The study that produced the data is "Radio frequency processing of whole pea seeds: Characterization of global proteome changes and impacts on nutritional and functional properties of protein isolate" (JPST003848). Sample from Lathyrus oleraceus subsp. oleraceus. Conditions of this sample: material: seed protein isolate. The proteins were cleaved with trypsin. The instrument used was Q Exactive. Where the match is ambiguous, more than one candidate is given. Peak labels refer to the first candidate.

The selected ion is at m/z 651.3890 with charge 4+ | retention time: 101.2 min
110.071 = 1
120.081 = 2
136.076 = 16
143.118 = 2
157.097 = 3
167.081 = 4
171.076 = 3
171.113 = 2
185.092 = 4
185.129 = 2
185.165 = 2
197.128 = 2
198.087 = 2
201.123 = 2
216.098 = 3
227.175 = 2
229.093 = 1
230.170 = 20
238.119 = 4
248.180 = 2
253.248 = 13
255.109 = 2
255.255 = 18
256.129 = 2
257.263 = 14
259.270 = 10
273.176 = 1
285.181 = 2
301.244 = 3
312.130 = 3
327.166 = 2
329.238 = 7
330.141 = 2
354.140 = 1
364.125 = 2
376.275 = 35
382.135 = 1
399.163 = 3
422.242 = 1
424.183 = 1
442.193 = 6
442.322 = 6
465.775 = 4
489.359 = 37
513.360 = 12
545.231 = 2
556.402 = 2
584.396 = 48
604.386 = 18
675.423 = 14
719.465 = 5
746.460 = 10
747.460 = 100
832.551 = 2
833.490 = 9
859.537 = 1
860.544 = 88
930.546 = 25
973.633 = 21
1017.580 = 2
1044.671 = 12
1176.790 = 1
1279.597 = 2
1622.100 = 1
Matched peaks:
  136.076 immonium Y
  143.118 int. AV-CO
  157.097 int. SP-CO
  167.081 int. SP-H2O
  171.113 int. AV
  185.092 int. SP
  185.129 int. IA
  198.087 int. NT-H2O
  216.098 int. NT
  227.175 int. LL
  229.093 int. GGN
  230.170 whole tag
  238.119 int. PSA-H2O
  256.129 int. PSA
  301.244 a1
  327.166 int. PSAA
  329.238 b1
  330.141 int. GGNT
  376.275 y1
  442.193 int. PSAAD
  442.322 b2
  465.775 y7 2+
  489.359 y2
  513.360 b3
  556.402 a4
  584.396 b4
  604.386 y3
  675.423 y4
  719.465 a5
  746.460 y5
  747.460 b5
  832.551 a6
  833.490 y6
  860.544 b6
  930.546 y7
  973.633 b7
  1017.580 y8
  1044.671 b8
Suggested sequence: [TMT6plex]-VIAAYLLAVLGGNTSPSAADIK[TMT6plex]
Confidence in the match: firm, 99%
Molecular formula: C113[13C]8H202N26[15N]2O34 | Error: +4.7 ppm | Matched intensity: 85% | Backbone bonds with an ion: 16 of 21 | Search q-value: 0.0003 | Protein: Uncharacterized protein (KIW84_057178, A0A9D5AMG1) | Residues: 3-24 | Protein's organism: Pisum sativum | Order not shown by the fragments: V9-T14